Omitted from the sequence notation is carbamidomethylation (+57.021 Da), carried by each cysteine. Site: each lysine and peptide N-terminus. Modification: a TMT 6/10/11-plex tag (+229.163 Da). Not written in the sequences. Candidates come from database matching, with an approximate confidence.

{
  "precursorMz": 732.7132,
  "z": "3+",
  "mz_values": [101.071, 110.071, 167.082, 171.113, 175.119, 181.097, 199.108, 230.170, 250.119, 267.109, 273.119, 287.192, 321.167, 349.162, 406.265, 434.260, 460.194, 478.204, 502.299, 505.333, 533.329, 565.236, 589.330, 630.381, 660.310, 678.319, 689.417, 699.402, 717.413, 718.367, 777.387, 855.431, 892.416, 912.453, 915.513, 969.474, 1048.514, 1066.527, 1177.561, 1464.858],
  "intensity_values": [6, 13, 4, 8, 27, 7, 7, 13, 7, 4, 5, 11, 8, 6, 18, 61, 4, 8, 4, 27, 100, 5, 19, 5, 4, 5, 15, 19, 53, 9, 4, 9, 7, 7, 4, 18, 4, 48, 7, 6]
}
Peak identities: 175.12 -> y1, 502.30 -> y4, 589.33 -> y5, 718.37 -> y6, 855.43 -> y7, 912.45 -> y8, 969.47 -> y9, 1066.53 -> y10, 287.19 -> b1, 434.26 -> b2, 533.33 -> b3, 630.38 -> b4, 717.41 -> b5, 915.51 -> b7, 273.12 -> y2-NH3, 1048.51 -> y10-H2O, 1177.56 -> y11-NH3, 699.40 -> b5-H2O, 406.27 -> a2, 505.33 -> a3, 689.42 -> a5, 171.11 -> int(PT-CO), 181.10 -> int(PT-H2O), 199.11 -> int(PT), 267.11 -> int(HE), 349.16 -> int(PGGH), 478.20 -> int(PGGHE), 565.24 -> int(PGGHES), 101.07 -> imm Q, 110.07 -> imm H, 230.17 -> whole tag
Sequences that fit:
1. GFVPSPTSQPGGHESLVDR 99%
Mods: only the fixed ones | Mass error: +0.2 ppm | Explained intensity: 92% | Cleavages seen: 14 of 18 | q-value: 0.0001 | Protein: Valine--tRNA ligase (VARS1, P26640) | Protein positions: 967-985 | Taxon: Homo sapiens

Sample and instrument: organism=Homo sapiens. The sample: material: secretome (cell culture supernatant). Enzyme used for proteolysis: trypsin. MS/MS acquired on Q Exactive.